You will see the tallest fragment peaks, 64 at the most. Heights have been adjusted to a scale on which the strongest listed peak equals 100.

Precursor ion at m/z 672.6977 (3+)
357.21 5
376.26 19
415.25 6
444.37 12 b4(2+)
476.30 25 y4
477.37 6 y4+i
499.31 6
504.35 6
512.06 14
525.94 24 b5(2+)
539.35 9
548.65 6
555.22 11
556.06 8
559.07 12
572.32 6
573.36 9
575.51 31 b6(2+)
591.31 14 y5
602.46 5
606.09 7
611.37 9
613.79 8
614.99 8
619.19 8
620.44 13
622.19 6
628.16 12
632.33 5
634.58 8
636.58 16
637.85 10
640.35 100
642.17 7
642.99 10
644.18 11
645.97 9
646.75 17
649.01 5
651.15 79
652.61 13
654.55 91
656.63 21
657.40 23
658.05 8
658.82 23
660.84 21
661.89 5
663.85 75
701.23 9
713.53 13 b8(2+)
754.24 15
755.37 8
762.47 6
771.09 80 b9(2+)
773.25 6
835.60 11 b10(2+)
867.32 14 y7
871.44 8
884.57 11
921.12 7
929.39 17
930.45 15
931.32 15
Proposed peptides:
* (+229.16)-K(+229.16)GENYVYIN(+0.98)EATR: 99%
Elemental formula: C84[13C]8H144N20[15N]2O28 | Precursor error: -0.8 ppm | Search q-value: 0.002 | Source protein: Epiplakin (EPPK1, P58107) | Location: 1762-1774 | Protein's organism: Homo sapiens | Measured neutral mass: 2015.071 Da

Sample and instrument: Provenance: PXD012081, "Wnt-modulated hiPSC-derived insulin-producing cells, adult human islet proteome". Origin (species): Homo sapiens. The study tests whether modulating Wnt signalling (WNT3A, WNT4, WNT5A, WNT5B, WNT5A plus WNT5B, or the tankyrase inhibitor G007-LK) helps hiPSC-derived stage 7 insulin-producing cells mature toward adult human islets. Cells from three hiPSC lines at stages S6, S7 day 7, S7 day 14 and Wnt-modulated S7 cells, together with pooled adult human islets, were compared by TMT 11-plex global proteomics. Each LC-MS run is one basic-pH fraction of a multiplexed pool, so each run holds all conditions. Protease: trypsin. Spectra were acquired by CID fragmentation; the instrument was Orbitrap Fusion. Fragments were measured at unit resolution, so match them within 0.5 m/z.